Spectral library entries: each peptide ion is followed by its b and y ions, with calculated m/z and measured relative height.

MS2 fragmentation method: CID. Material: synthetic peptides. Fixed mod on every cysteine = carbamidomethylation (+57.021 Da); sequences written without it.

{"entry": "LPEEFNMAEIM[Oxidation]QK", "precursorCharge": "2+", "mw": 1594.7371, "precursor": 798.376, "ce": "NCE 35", "moz": [275.1714,340.1867,422.2068,433.7092,469.2293,535.2908,564.2648,616.2977,664.3334,693.3074,730.3406,735.3705,741.8338,861.3811,866.4110,932.4182,980.4540,1061.4608,1127.5223,1174.5449,1256.5649,1321.5803,1385.6075,1449.6389], "intensity": [2,5,25,2,9,28,4,13,34,3,9,46,100,8,25,7,37,25,31,13,14,6,17,6], "annotation": ["y_2","b_3","y_3","y_7(2+)","b_4","y_4","y_9(2+)","b_5","y_5","y_11(2+)","b_6","y_6","y_12(2+)","b_7","y_7","b_8","y_8","b_9","y_9","b_10","y_10","b_11","y_11","b_12"]}

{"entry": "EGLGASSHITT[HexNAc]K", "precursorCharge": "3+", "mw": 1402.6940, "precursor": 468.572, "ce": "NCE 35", "moz": [147.1128,187.0713,226.1236,300.1554,357.1768,370.1721,401.7189,445.2349,451.2399,488.7509,515.2460,524.2695,552.2875,552.7802,609.3223,637.8329], "intensity": [1,4,2,1,1,2,3,13,13,100,2,19,2,50,7,2], "annotation": ["y_1","b_2","y_2(2+)","b_3","b_4","b_8(2+)","y_5(2+)","y_6(2+)","y_2","y_7(2+)","b_6","y_8(2+)","y_3","y_9(2+)","y_10(2+)","y_11(2+)"]}

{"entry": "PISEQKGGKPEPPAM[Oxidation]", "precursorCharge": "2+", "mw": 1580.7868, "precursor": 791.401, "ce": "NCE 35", "moz": [298.1761,334.1431,427.2187,431.1959,450.2182,555.2773,576.3064,578.2950,624.8328,657.2913,673.3591,683.3723,686.3323,708.8777,740.3937,742.8743,785.3862,842.4077,899.4291,925.5101,1022.5629,1027.5240,1151.6055,1155.5826,1248.6583,1416.7482], "intensity": [4,8,5,87,1,12,1,1,1,24,10,23,46,51,6,12,1,9,42,38,5,17,100,8,9,3], "annotation": ["b_3","y_3","b_4","y_4","y_9(2+)","b_5","b_11(2+)","y_11(2+)","b_12(2+)","y_6","b_13(2+)","b_6","y_13(2+)","b_14(2+)","b_7","y_14(2+)","y_7","y_8","y_9","b_9","b_10","y_10","b_11","y_11","b_12","b_14"]}

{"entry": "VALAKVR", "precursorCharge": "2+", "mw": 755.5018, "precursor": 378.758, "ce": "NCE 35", "moz": [171.1128,175.1190,237.1634,242.1681,274.1874,284.1969,293.7054,329.2239,355.2340,402.2823,473.3195,483.3289,582.3973,586.4035,657.4406], "intensity": [20,7,2,1,9,10,100,67,5,25,48,2,3,46,7], "annotation": ["b_2","y_1","y_4(2+)","b_5(2+)","y_2","b_3","y_5(2+)","y_6(2+)","b_4","y_3","y_4","b_5","b_6","y_5","y_6"]}

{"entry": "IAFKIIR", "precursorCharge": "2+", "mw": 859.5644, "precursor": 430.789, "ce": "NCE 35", "moz": [175.1190,185.1284,230.6496,265.1947,287.1916,288.2030,332.1969,338.7289,374.2474,401.2871,460.2918,529.3820,573.3759,676.4504,686.4600,747.4875], "intensity": [6,15,2,2,8,13,4,100,75,46,3,33,5,63,5,12], "annotation": ["y_1","b_2","b_4(2+)","y_4(2+)","b_5(2+)","y_2","b_3","y_5(2+)","y_6(2+)","y_3","b_4","y_4","b_5","y_5","b_6","y_6"]}

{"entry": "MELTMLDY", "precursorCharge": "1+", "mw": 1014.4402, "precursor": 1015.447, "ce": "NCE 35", "moz": [374.1744,410.1922,475.2221,541.2327,606.2626,642.2803,719.3466,755.3644,834.3736,884.4070], "intensity": [11,3,18,10,32,12,61,16,100,3], "annotation": ["b_3","y_3","b_4","y_4","b_5","y_5","b_6","y_6","b_7","y_7"]}

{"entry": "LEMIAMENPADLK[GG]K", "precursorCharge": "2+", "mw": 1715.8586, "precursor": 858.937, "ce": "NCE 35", "moz": [243.1339,374.1744,389.2507,487.2585,502.3347,514.7722,558.2956,580.2924,615.8110,617.3617,672.3530,688.3988,689.3361,737.8733,785.4516,802.3945,818.3787,899.4945,932.4216,1028.5371,1029.4744,1100.5115,1159.5776,1215.5385,1230.6147,1328.6224,1343.6987,1474.7393,1570.7604], "intensity": [5,28,20,9,36,2,18,3,6,18,17,10,18,48,100,27,25,79,17,64,32,5,76,16,88,9,12,3,17], "annotation": ["b_2","b_3","y_2","b_4","y_3","y_8(2+)","b_5","y_9(2+)","y_10(2+)","y_4","y_11(2+)","y_5","b_6","y_12(2+)","y_6","y_13(2+)","b_7","y_7","b_8","y_8","b_9","b_10","y_9","b_11","y_10","b_12","y_11","y_12","b_13"]}

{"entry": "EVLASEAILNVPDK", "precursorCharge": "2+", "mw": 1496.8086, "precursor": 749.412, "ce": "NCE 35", "moz": [229.1183,262.1397,342.2024,359.1925,413.2395,458.2609,500.2715,572.3038,629.3141,635.3561,684.8903,685.3879,700.3512,798.4720,813.4352,869.5091,926.5193,998.5517,1040.5623,1085.5837,1139.6306,1156.6208,1236.6835,1269.7048,1351.7103], "intensity": [2,4,4,93,4,33,3,45,7,15,3,48,13,25,21,25,25,13,22,27,100,13,1,8,2], "annotation": ["b_2","y_2","b_3","y_3","b_4","y_4","b_5","y_5","b_6","y_12(2+)","y_13(2+)","y_6","b_7","y_7","b_8","y_8","b_9","y_9","b_10","y_10","b_11","y_11","b_12","y_12","b_13"]}

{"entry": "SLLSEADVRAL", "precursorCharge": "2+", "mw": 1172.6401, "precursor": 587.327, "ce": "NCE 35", "moz": [201.1234,203.1390,314.2074,359.2401,387.2112,401.2395,430.7273,458.3085,486.2614,487.2693,521.7800,530.2820,543.8113,573.3355,601.3192,644.3726,716.3461,773.4152,815.4146,860.4472,971.5156,973.5313,1042.5527], "intensity": [20,25,25,76,2,13,2,30,63,64,100,37,14,47,6,55,15,27,28,58,61,23,19], "annotation": ["b_2","y_2","b_3","y_3","y_7(2+)","b_4","y_8(2+)","y_4","b_9(2+)","y_9(2+)","b_10(2+)","b_5","y_10(2+)","y_5","b_6","y_6","b_7","y_7","b_8","y_8","b_9","y_9","b_10"]}

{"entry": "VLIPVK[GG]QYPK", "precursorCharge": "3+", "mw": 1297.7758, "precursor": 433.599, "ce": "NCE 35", "moz": [213.1598,244.1656,326.2438,382.7551,389.2163,407.2289,423.2966,438.7505,487.2769,522.3650,528.3160,535.2875,543.8190,576.8424,600.3610,777.4254], "intensity": [35,5,13,2,6,4,1,2,84,2,1,9,100,1,11,1], "annotation": ["b_2","y_2","b_3","b_6(2+)","y_5(2+)","y_3","b_4","y_6(2+)","y_7(2+)","b_5","b_8(2+)","y_4","y_8(2+)","b_9(2+)","y_9(2+)","y_5"]}

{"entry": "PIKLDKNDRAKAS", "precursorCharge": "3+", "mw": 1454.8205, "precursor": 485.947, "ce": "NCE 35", "moz": [177.0870,211.1441,226.6652,266.6637,284.1787,339.2391,348.2262,376.2191,381.1987,405.2476,445.2462,452.3231,462.7611,502.7596,532.3202,540.8116,559.3016,567.3501,576.3302,623.3491,640.3777,647.3471,675.8962,679.8912,695.4450,761.3900,889.4850,924.5149,1004.5120], "intensity": [2,9,1,5,2,4,2,2,3,4,69,5,4,11,4,2,28,17,2,100,23,2,14,29,2,4,3,2,1], "annotation": ["y_2","b_2","b_4(2+)","y_5(2+)","b_5(2+)","b_3","b_6(2+)","y_4","y_7(2+)","b_7(2+)","y_8(2+)","b_4","b_8(2+)","y_9(2+)","y_5","b_9(2+)","y_10(2+)","b_5","b_10(2+)","y_11(2+)","b_11(2+)","y_6","b_12(2+)","y_12(2+)","b_6","y_7","y_8","b_8","y_9"]}

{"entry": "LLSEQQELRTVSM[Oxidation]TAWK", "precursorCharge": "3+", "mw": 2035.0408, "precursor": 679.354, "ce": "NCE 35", "moz": [227.1754,548.2844,549.3011,599.8250,604.8264,649.3591,652.3123,669.3477,733.3770,739.3444,797.4063,838.4128,861.9276,905.4436,939.4604,945.4749,961.9857], "intensity": [3,2,2,5,8,5,6,1,4,16,6,2,5,100,2,1,5], "annotation": ["b_2","y_9(2+)","b_9(2+)","b_10(2+)","y_10(2+)","b_11(2+)","y_5","y_11(2+)","y_12(2+)","y_6","y_13(2+)","y_7","y_14(2+)","y_15(2+)","y_8","b_16(2+)","y_16(2+)"]}

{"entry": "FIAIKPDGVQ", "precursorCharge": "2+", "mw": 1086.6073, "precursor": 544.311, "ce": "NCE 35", "moz": [246.1448,261.1598,332.1969,414.2347,418.1932,445.2809,470.7767,471.2764,515.2460,573.3759,643.3409,756.4250,827.4622,940.5462,941.5455], "intensity": [1,30,14,5,2,15,3,5,9,2,24,18,100,10,28], "annotation": ["y_2","b_2","b_3","y_8(2+)","y_4","b_4","y_9(2+)","b_9(2+)","y_5","b_5","y_6","y_7","y_8","y_9","b_9"]}

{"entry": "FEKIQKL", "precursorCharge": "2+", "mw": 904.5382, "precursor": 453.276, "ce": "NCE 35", "moz": [132.1019,260.1969,277.1183,315.2209,379.7422,387.7291,388.2554,405.2133,501.3395,518.2973,629.4344,646.3559,758.4771,774.4509], "intensity": [3,24,45,21,30,54,32,9,28,19,100,36,11,19], "annotation": ["y_1","y_2","b_2","y_5(2+)","y_6(2+)","b_6(2+)","y_3","b_3","y_4","b_4","y_5","b_5","y_6","b_6"]}